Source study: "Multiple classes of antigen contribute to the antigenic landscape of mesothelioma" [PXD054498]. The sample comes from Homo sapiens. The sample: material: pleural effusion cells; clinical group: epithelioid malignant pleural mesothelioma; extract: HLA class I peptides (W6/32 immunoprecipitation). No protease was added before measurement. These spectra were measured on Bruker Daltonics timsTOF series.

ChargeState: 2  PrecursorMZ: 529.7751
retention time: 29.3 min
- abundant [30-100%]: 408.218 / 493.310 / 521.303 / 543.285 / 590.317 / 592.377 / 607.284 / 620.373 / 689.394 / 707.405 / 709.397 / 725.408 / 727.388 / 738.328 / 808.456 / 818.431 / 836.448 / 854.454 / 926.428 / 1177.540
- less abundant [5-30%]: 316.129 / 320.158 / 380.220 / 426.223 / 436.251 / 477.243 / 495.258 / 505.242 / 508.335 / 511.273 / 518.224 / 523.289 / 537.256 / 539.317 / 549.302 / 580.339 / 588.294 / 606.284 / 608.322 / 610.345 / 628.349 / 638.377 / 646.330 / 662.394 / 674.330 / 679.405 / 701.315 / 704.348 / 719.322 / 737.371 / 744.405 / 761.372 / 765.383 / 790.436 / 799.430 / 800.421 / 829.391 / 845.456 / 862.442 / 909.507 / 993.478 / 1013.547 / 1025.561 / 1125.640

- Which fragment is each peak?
  y(6)+	704.348
b(4)+	426.223
b(5)+ +L	539.317
b(6)+ +V	638.377
b(7)+ +S	725.408
b(8)+ +E	854.454
y(2)-H2O+	316.129
b(4)-H2O+	408.218
b(5)-H2O+	521.303
b(6)-H2O+	620.373
b(7)-H2O+	707.405
b(8)-H2O+	836.448

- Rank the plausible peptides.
  EPKALVSEW
Match probability: 0.99
Close rivals: none found

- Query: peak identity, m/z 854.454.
  m/z 854.454 is labelled b(8)+, which refers to the first 8 residues (EPKALVSE), charge 1+.

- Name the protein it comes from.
  DNA damage-binding protein 1 (DDB1, Q16531), residues 482 to 490.